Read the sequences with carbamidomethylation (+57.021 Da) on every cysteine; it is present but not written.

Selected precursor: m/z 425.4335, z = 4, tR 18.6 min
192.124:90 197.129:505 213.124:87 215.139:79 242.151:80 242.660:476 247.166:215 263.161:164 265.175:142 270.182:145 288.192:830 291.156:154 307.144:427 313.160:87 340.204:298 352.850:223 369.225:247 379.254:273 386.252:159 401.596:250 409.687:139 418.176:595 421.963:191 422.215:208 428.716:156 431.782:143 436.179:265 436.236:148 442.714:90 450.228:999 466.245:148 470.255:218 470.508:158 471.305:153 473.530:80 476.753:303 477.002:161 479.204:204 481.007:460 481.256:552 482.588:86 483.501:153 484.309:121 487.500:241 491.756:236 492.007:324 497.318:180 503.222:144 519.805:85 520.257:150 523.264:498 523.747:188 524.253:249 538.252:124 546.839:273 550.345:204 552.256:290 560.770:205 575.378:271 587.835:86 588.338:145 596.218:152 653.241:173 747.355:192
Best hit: SLNHRYQM[Oxidation]GCECK, probability 0.90
Modified residues: oxidation on M8
Chemical formula: C67H107N23O23S3
Intensity explained: 19%
Bonds covered: 4 of 12
From protein: Metalloproteinase inhibitor 2 (TIMP2, P16035)
Order taken from the database: S1-Q7, C10-E11, C12-K13
Ion assignments:
192.124 90 ?
197.129 505 ?
213.124 87 ?
215.139 79 ?
242.151 80 ?
242.660 476 ?
247.166 215 ?
263.161 164 ?
265.175 142 ?
270.182 145 ?
288.192 830 ?
291.156 154 ?
307.144 427 y2
313.160 87 ?
340.204 298 ?
352.850 223 ?
369.225 247 ?
379.254 273 ?
386.252 159 ?
401.596 250 ?
409.687 139 ?
418.176 595 y3-H2O
421.963 191 ?
422.215 208 ?
428.716 156 ?
431.782 143 ?
436.179 265 ?
436.236 148 ?
442.714 90 ?
450.228 999 b7 2+
466.245 148 ?
470.255 218 ?
470.508 158 ?
471.305 153 ?
473.530 80 ?
476.753 303 ?
477.002 161 ?
479.204 204 ?
481.007 460 ?
481.256 552 ?
482.588 86 ?
483.501 153 ?
484.309 121 ?
487.500 241 ?
491.756 236 ?
492.007 324 ?
497.318 180 ?
503.222 144 ?
519.805 85 ?
520.257 150 ?
523.264 498 ?
523.747 188 b8 2+
524.253 249 ?
538.252 124 ?
546.839 273 ?
550.345 204 ?
552.256 290 b9 2+
560.770 205 ?
575.378 271 ?
587.835 86 ?
588.338 145 ?
596.218 152 y4
653.241 173 y5
747.355 192 ?

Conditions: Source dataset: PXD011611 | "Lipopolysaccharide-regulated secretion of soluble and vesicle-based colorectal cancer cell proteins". Taxonomy: Homo sapiens. Sample details: health: colorectal cancer. Enzyme: trypsin. The measurements used Q Exactive as the mass spectrometer and HCD for fragmentation.